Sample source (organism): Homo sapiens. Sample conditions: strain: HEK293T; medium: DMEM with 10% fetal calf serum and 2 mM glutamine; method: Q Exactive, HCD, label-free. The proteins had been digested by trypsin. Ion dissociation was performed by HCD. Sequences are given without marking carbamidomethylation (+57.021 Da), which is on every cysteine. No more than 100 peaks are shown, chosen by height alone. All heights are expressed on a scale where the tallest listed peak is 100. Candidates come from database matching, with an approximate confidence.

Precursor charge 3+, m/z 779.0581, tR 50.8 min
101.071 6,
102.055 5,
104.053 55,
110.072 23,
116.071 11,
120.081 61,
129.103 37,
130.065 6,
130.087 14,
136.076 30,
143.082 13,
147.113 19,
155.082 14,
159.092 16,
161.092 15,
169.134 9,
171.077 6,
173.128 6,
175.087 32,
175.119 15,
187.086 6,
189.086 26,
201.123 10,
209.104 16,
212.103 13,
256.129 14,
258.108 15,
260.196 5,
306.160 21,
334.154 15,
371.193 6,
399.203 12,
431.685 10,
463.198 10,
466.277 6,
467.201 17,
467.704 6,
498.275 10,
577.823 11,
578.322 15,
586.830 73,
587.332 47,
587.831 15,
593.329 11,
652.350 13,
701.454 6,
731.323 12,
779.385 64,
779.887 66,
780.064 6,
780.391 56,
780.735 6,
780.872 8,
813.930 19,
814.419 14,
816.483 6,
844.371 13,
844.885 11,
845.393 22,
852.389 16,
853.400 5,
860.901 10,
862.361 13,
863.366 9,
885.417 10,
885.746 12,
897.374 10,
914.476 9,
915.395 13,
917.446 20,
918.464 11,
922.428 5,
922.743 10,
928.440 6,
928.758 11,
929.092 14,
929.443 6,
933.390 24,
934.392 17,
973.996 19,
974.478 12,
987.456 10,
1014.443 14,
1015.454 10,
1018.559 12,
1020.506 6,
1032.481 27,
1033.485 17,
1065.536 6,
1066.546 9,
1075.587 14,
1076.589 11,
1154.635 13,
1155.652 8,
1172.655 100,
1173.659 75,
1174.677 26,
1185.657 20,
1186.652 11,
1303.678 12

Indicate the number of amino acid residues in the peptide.
The peptide has 23 residues.

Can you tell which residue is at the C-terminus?
Lysine, symbol K.

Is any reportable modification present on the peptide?
No reportable modification.

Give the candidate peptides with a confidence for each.
STSDGSPVMAVMPGTTDTIQVLK (0.99)

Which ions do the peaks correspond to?
mz,ion
147.113,y1
260.196,y2
701.454,y6
816.483,y7
1075.587,y10
1172.655,y11
586.830,y11 2+
1303.678,y12
652.350,y12 2+
189.086,b2
731.323,b8
862.361,b9
933.390,b10
1032.481,b11
129.103,y1-H2O
130.087,y1-NH3
1154.635,y11-H2O
577.823,y11-H2O 2+
578.322,y11-NH3 2+
1065.536,y21-NH3 2+
171.077,b2-H2O
258.108,b3-H2O
915.395,b10-H2O
1014.443,b11-H2O
161.092,a2
256.129,int PGT
399.203,int PVMA
498.275,int PVMAV
101.071,Imm-Q
104.053,Imm-M
587.332,y11 2+ isotope
587.831,y11 2+ 2nd isotope
863.366,b9 isotope
934.392,b10 isotope
1015.454,b11-H2O isotope
1033.485,b11 isotope
1076.589,y10 isotope
1173.659,y11 isotope

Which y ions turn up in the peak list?
y1, y2, y6, y7, y10, y11 and y12.

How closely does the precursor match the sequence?
Theoretical m/z 779.0555; mass error +3.3 ppm.